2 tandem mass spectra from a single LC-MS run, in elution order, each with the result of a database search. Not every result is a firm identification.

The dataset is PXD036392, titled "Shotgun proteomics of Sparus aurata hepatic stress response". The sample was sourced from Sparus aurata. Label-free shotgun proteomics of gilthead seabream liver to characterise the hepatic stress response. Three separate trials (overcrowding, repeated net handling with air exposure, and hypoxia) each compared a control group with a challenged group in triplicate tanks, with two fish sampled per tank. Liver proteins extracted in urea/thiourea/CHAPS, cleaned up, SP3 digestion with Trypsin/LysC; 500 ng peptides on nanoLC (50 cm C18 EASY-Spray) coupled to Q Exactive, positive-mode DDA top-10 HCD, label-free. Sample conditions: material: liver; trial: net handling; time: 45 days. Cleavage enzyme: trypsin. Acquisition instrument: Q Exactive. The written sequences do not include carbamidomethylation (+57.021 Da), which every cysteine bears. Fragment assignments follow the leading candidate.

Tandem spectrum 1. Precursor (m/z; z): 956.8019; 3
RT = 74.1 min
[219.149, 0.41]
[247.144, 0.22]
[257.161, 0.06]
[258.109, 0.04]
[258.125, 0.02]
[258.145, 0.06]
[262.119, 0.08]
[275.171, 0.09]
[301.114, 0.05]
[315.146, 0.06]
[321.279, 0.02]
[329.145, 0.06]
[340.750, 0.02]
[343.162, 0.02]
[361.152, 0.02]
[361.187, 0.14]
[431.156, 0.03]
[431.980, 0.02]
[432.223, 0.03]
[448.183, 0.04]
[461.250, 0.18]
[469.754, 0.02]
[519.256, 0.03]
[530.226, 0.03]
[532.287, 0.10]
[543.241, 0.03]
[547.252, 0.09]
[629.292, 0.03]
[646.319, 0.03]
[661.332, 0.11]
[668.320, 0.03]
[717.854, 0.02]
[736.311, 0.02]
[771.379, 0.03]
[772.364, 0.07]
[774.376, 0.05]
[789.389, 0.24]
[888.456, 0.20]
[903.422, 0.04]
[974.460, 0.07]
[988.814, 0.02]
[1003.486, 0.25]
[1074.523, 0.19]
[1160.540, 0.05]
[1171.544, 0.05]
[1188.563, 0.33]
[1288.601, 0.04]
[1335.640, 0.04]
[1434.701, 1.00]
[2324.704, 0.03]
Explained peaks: -
Assignment: unknown

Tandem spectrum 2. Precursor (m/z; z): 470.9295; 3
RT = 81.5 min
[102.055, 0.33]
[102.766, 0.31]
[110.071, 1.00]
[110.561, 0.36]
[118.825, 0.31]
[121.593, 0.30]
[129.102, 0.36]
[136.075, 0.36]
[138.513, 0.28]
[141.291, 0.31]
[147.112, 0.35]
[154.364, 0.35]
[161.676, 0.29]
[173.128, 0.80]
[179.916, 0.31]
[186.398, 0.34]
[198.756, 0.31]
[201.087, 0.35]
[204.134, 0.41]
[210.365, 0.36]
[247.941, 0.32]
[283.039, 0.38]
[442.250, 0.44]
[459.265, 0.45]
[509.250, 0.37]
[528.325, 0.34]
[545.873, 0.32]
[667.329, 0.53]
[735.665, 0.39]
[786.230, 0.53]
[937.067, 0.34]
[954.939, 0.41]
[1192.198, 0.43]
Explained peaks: -
Assignment: unidentified